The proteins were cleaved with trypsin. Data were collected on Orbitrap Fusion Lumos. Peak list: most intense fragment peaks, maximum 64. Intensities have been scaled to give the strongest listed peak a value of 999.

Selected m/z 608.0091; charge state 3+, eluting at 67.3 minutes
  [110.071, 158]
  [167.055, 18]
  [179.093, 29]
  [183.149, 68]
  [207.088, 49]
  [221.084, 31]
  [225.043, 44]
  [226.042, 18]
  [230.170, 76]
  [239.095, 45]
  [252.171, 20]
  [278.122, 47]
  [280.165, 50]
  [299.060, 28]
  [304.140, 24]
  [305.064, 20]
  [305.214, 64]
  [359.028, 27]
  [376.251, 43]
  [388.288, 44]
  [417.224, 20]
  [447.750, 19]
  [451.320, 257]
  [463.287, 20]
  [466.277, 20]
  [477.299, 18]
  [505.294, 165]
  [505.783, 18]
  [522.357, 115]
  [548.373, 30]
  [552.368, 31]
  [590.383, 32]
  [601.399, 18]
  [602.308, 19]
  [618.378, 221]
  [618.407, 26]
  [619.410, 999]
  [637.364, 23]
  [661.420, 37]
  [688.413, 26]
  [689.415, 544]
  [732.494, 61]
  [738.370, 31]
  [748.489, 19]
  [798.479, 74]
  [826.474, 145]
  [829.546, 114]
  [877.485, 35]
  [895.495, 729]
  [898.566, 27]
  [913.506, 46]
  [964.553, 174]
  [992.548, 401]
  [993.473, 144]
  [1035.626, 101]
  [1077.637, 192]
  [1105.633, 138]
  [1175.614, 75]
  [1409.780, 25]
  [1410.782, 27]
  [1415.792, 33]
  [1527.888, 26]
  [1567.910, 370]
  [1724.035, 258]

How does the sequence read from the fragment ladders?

At charge 3+, a precursor m/z of 608.0091 gives a neutral mass of 1821.005 Da.

y series, reading in from the C-terminus, initial value water plus a proton (19.018):
y1 451.320: +432.302 = K(+304.21)
y2 522.357: +71.037 = A
y3 619.410: +97.053 = P
y4 732.494: +113.084 = L/I
y5 829.546: +97.052 = P
Taking the last y ion from MH+ leaves 992.47 = an unassigned stretch

b series, N-terminal end first, starting from the mass of a proton (1.007):
b1 376.251: +375.244 = A with the terminal +304.21
b2 505.294: +129.043 = E
b3 618.378: +113.084 = L/I
b4 689.415: +71.037 = A
b5 826.474: +137.059 = H
b6 993.473: +166.999 = S(+79.97)

Calculated mass 1821.005 Da; matched peptide [+304.2071]-AELAHS[+79.9663]PLPAK[+304.2071]. Note that the steps do not separate L from I.

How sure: 0.99
Interpreted peaks: 619.410 -> y3 | 895.495 -> b6-H3PO4 | 689.415 -> b4 | 992.548 -> b7-H3PO4 | 451.320 -> y1 | 618.378 -> b3 | 505.294 -> b2 | 110.071 -> imm(H) | 826.474 -> b5 | 993.473 -> b6 | 1105.633 -> b8-H3PO4 | 522.357 -> y2 | 829.546 -> y5 | 1035.626 -> y7-H3PO4 | 798.479 -> a5 | 305.214 -> cleaved tag | 732.494 -> y4 | 376.251 -> b1 | 661.420 -> a4 | 590.383 -> a3 | 898.566 -> y6-H3PO4 | 637.364 -> b10-H3PO4²⁺ | 305.064 -> int. HS[+79.9663] | 602.308 -> b8²⁺ | 477.299 -> a2 | 601.399 -> y3-H2O